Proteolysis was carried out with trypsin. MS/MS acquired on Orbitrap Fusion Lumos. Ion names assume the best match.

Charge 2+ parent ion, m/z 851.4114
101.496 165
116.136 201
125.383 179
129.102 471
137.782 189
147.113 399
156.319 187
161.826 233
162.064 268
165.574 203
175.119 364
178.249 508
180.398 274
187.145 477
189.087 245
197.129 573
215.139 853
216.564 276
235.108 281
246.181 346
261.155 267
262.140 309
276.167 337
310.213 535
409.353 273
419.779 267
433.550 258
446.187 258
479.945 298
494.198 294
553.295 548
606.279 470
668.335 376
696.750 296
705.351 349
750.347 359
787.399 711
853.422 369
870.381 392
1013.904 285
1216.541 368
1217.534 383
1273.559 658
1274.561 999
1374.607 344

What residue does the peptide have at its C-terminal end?
That is lysine (K).

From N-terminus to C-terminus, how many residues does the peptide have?
Number of residues: 16.

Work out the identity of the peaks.
147.113 y1 +K | 262.140 y2 +N(+0.98) | 553.295 y4 +KY | 668.335 y5 +D | 870.381 y7 +SD | 1216.541 y11 | 1273.559 y12 +G | 1374.607 y13 +T | 215.139 b2 +LT | 129.102 y1-H2O | 197.129 b2-H2O | 310.213 b3-H2O | 187.145 a2 | 446.187 internal SDDK | 1217.534 y11 isotope | 1274.561 y12 isotope

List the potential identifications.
{"LTLTGSSTASDDKYN(+0.98)K": "high"}

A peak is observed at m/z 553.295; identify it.
You are looking at y4 at m/z 553.295, which corresponds to the last 4 residues (KYNK), charge 1+.

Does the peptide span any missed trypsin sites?
n = 1; after K13.

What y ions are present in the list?
y1, y2, y4, y5, y7, y11, y12 and y13.